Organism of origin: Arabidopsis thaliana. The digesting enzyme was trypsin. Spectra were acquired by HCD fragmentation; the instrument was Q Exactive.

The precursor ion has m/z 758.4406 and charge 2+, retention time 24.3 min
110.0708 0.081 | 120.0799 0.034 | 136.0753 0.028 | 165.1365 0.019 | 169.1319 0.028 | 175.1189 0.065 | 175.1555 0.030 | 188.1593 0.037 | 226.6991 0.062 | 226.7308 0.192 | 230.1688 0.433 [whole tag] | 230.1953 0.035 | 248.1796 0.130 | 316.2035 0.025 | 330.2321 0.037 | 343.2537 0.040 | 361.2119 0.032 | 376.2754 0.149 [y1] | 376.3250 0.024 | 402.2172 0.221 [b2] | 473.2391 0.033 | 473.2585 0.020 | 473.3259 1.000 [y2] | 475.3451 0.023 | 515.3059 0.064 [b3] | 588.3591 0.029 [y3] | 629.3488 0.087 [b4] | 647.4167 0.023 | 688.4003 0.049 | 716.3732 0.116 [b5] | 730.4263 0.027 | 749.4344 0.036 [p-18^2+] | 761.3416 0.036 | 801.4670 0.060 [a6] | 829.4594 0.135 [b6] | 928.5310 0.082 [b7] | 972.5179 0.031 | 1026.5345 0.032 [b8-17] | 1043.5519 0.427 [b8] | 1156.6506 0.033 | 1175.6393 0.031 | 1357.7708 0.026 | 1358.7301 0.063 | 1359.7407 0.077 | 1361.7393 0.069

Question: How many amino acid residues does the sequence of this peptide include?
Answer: The peptide has 10 residues.

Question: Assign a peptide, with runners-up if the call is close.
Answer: (tmt)-GDINSIVDPK(tmt) (0.99)

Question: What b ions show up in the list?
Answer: b2, b3, b4, b5, b6, b7 and b8.

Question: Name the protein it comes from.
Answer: LRR receptor-like serine/threonine-protein kinase IOS1 (IOS1, Q9C8I6), residues 807 to 816; the same sequence is also encoded elsewhere (other genes: 3).